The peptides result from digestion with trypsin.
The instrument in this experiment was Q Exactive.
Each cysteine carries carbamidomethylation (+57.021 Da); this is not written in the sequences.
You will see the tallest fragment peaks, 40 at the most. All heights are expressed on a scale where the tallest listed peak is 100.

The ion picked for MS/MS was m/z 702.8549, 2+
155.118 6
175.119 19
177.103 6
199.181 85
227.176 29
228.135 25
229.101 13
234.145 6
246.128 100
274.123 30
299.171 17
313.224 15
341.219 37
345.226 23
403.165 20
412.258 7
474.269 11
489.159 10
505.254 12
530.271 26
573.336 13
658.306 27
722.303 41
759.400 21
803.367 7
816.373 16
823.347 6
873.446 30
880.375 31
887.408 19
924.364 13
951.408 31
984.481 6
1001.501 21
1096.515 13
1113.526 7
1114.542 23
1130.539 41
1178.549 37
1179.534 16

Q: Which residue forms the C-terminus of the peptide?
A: That is lysine (K).

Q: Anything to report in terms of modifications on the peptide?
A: Yes. To report: oxidation on M10.

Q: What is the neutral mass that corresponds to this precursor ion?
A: From (m/z − 1.00728) × 2 we get 1403.695 Da.

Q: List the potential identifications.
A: IIGGIAGTPM[Oxidation]EDSK
Confidence: confident

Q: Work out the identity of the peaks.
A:
199.18 a2
227.18 b2
228.14 internal-IGG
234.15 y2
299.17 internal-GGIA
313.22 a4
341.22 b4
403.17 internal-GTPM[Oxidation]
658.31 y6-CH4SO
722.30 y6
816.37 y8-CH4SO
823.35 y7
880.38 y8
887.41 y9-CH4SO
951.41 y9
1114.54 y12-CH4SO
1178.55 y12

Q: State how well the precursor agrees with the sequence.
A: The calculated m/z comes out at 702.8556, for an error of -1.0 ppm.

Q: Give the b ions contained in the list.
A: b2 and b4.

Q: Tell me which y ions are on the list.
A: y2, y6, y7, y8, y9 and y12.

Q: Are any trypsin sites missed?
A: No.